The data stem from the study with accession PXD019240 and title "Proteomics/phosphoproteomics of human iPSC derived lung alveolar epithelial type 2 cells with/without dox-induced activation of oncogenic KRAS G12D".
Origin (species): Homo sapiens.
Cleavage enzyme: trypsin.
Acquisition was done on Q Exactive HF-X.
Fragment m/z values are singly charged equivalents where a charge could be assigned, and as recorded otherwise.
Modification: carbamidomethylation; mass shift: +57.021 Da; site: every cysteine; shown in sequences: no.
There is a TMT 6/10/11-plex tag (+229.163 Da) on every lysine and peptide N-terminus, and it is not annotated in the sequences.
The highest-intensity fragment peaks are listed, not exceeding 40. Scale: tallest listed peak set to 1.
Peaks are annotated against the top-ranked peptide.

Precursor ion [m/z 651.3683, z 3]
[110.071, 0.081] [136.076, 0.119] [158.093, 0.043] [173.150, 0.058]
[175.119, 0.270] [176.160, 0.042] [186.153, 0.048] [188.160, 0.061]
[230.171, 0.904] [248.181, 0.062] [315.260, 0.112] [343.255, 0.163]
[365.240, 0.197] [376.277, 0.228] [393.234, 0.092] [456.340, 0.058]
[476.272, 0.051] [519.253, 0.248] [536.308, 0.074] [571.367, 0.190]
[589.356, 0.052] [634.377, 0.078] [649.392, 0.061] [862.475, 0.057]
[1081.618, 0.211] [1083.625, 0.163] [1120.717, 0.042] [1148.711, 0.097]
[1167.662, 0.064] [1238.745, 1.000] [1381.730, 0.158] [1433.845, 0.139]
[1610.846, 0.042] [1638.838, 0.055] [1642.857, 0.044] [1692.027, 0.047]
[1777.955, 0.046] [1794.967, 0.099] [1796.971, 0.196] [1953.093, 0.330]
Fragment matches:
175.119	y1 +R
519.253	y4 +TNE
1381.730	y10
343.255	b1 +L
456.340	b2 +I
571.367	b3 +D
1148.711	b6 +YGK
1433.845	b9 +LGD
158.093	y1-NH3
315.260	a1
1120.717	a6
136.076	imm Y
230.171	intact tag
Peptide call: LIDYGKLGDTNER
ID confidence: 99%
Modifications: only the fixed ones; Chemical formula: C80[13C]8H144N20[15N]2O27; Mass error: +2.6 ppm; Intensity explained: 42%; Protein: Large ribosomal subunit protein bL17m (MRPL17, Q9NRX2); Protein positions: 59-71